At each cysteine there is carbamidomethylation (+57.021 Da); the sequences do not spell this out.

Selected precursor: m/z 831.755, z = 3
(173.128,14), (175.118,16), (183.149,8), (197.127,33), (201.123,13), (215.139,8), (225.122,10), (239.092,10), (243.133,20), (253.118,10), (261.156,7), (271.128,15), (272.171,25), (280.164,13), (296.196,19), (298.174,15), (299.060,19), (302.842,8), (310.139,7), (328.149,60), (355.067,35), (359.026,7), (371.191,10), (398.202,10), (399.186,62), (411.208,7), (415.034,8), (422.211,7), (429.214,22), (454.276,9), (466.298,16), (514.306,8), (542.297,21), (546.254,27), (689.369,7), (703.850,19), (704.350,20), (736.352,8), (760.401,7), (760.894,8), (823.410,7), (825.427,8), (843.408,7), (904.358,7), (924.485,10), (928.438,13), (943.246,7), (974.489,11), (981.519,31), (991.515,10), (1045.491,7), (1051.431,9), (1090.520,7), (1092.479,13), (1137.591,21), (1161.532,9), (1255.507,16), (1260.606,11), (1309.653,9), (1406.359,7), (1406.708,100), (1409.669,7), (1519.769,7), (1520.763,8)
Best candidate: [Acetyl]-VEGAFPVTMLPGDGVGPELMHAVK
ID confidence: 90%
Mods: acetylation on the N-terminus
Elemental formula: C112H177N27O33S2
Matched intensity: 62%
Cleavages seen: 12 of 23
Order taken from the database: V1-E2, P6-T8, G12-D13, G14-V15, P17-M20, H21-K24
Peak assignments: 173.128 = VT-CO internal | 197.127 = PV internal | 201.123 = VT internal | 243.133 = a2 | 253.118 = b2-H2O | 271.128 = b2 | 280.164 = PVT-H2O internal | 298.174 = PVT internal | 310.139 = b3-H2O | 328.149 = b3 | 371.191 = a4 | 399.186 = b4 | 429.214 = PVTM internal | 454.276 = y4 | 542.297 = PVTML internal | 546.254 = b5 | 703.850 = y14++ | 704.350 = y14++ M+1 | 760.401 = y15++ | 825.427 = b8-H2O | 843.408 = b8 | 924.485 = y8 | 974.489 = y19++ | 981.519 = y9 | 1137.591 = y11 | 1309.653 = y13 | 1406.708 = y14 | 1519.769 = y15 | 1520.763 = y15 M+1

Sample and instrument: The sample material stems from Mus musculus. The study asks whether glycolipid- and galectin-driven (GL-Lect) endocytosis operates in mouse intestinal enterocytes. Galectins in jejunum enterocyte lysates were enriched with lactose beads and identified by MS. His-tagged galectin-3 bound to jejunum (versus PBS alone) was pulled down with Ni-NTA to identify its binding partners. Experimental condition: strain: C57BL/6; material: jejunum enterocytes. Proteolysis was carried out with trypsin. Fragmentation | HCD.